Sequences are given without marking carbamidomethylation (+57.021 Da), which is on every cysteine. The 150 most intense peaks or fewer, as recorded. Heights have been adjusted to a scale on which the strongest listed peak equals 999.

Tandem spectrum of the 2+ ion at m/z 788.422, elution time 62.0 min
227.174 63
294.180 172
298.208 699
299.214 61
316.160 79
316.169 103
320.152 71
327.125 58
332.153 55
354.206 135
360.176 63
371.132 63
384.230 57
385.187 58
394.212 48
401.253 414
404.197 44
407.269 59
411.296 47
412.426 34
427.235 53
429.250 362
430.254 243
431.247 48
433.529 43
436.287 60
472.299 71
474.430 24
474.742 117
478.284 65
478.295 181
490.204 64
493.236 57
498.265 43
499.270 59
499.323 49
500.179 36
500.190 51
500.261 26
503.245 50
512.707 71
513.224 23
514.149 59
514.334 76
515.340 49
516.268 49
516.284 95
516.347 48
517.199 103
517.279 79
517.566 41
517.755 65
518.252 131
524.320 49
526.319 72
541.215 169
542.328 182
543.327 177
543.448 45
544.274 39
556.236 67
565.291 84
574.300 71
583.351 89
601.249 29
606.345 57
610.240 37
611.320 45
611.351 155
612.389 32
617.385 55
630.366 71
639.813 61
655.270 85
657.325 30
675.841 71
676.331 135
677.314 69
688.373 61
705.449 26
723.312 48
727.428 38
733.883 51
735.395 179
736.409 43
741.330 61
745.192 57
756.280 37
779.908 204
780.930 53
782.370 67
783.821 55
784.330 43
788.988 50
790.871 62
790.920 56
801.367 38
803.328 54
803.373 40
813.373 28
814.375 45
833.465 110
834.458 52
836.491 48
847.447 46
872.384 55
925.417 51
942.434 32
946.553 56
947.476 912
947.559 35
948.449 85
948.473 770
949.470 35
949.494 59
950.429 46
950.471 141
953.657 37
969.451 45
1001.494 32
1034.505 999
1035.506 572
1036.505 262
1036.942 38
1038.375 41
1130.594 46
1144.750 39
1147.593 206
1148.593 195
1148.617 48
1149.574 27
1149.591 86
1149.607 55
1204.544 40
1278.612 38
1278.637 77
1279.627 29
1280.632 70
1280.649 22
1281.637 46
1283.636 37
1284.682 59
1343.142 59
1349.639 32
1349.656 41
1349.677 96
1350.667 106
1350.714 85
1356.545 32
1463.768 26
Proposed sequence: IIAMLSPDEQALFK (0.99)
PTMs: none
Elemental formula: C72H118N16O21S
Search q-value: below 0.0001
Neutral mass: 1574.829 Da
Residues the ladder does not order: P7-D8, F13-K14
Ions assigned: 227.174 (b2); 294.180 (y2); 298.208 (b3); 299.214 (b3 isotope); 316.169 (internal IAM); 401.253 (a4); 407.269 (y3); 429.250 (b4); 478.295 (y4); 517.755 (y9++); 524.320 (b5-H2O); 542.328 (b5); 565.291 (y10-H2O++); 574.300 (y10++); 606.345 (y5); 611.351 (b6-H2O); 639.813 (y11++); 735.395 (y6); 779.908 (parent-NH3++); 947.476 (y8); 948.473 (y8 isotope); 949.470 (y8 2nd isotope); 1034.505 (y9); 1035.506 (y9 isotope); 1036.505 (y9 2nd isotope); 1130.594 (y10-NH3); 1147.593 (y10); 1148.593 (y10 isotope); 1149.591 (y10 2nd isotope); 1278.637 (y11); 1349.677 (y12)

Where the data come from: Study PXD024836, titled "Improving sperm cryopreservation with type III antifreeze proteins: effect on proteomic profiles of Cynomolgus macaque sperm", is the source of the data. Recorded for this sample: organism: Macaca fascicularis; material: sperm. Digestion: trypsin. The spectra were recorded on timsTOF Pro.